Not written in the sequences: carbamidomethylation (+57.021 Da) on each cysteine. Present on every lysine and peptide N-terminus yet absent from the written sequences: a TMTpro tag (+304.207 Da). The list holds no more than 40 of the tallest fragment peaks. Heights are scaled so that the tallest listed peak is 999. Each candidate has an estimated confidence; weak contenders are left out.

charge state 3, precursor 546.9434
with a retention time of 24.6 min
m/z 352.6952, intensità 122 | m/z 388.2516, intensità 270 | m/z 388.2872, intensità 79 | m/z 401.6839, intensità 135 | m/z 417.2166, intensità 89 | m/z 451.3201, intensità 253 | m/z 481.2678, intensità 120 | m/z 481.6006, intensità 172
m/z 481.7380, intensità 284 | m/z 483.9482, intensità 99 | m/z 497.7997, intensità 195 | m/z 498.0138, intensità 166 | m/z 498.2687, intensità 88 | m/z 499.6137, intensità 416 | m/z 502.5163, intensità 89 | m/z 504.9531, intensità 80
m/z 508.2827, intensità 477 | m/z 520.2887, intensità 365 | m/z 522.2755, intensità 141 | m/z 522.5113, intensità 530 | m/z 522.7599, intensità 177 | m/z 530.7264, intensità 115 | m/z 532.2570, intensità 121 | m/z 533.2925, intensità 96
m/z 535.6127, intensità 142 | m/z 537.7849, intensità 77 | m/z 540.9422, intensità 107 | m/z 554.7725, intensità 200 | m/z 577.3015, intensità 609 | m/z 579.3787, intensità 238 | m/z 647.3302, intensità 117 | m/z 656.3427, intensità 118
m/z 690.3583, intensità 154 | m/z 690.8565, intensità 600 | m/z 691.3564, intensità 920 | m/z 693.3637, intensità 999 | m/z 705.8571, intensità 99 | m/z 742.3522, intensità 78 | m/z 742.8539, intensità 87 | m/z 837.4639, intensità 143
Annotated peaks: 451.3201 y1 +K, 579.3787 y2 +Q, 837.4639 y4 +EE, 577.3015 y6++ +CR, 401.6839 b3++ +T(ph)CR, 530.7264 b5++ +EE, 352.6952 b3-H3PO4++, 417.2166 b4-H3PO4++, 481.7380 b5-H3PO4++, 540.9422 precursor-H2O+++
Proposed peptide: T(ph)CREEQK (very high)
Formula: C52[13C]14H114N15[15N]4O24PS
Calculated monoisotopic mass: 1637.8094 Da
Mass error: -0.6 ppm
Intensity explained: 22%
Bond coverage: 4 of 6
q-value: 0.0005
Source protein: Nuclear receptor-binding protein (Nrbp1, Q99J45)
Species: Mus musculus

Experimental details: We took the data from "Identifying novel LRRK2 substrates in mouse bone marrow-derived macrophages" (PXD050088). Species sampled: Mus musculus. Sample conditions: material: bone marrow-derived macrophages. Protease for the digest: trypsin. Fragmentation was carried out by CID, with Orbitrap Eclipse as the instrument.